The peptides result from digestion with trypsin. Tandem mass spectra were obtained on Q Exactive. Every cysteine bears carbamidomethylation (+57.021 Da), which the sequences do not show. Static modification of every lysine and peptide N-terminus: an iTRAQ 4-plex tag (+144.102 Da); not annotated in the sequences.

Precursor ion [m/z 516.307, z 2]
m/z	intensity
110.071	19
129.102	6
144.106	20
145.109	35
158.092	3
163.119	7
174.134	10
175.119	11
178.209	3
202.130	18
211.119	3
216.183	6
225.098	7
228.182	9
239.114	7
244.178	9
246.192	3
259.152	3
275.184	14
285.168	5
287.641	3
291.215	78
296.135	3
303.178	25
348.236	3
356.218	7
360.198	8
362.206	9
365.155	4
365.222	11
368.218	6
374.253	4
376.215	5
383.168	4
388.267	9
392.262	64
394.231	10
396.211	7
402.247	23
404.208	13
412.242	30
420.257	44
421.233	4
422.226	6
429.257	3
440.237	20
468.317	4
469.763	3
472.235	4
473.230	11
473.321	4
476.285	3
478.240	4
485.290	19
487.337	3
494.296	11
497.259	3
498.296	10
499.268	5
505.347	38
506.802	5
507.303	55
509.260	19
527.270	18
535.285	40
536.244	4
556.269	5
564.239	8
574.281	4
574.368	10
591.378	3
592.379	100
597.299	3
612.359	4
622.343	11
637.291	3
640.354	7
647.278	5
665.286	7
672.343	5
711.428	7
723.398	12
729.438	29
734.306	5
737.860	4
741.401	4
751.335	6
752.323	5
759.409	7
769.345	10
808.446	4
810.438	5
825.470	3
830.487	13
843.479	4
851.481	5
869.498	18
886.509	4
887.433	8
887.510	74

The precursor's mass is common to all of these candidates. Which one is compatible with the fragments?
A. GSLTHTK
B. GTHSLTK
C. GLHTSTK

B, GTHSLTK. Compare the matched b and y ions: 7 for A, 13 for B and 6 for C.

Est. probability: 0.99
Annotation:
* 110.071 = immonium H
* 145.109 = tag ion
* 174.134 = a1
* 202.130 = b1
* 211.119 = int(TH-28)
* 225.098 = int(HS)
* 239.114 = int(TH)
* 275.184 = a2
* 285.168 = b2-18
* 291.215 = y1
* 303.178 = b2
* 356.218 = y5-18^2
* 365.222 = y5^2
* 374.253 = y2-18
* 392.262 = y2
* 412.242 = a3
* 422.226 = b3-18
* 440.237 = b3
* 487.337 = y3-18
* 505.347 = y3
* 507.303 = parent-18^2
* 509.260 = b4-18
* 527.270 = b4
* 574.368 = y4-18
* 592.379 = y4
* 612.359 = a5
* 622.343 = b5-18
* 640.354 = b5
* 711.428 = y5-18
* 723.398 = b6-18
* 729.438 = y5
* 741.401 = b6
* 830.487 = y6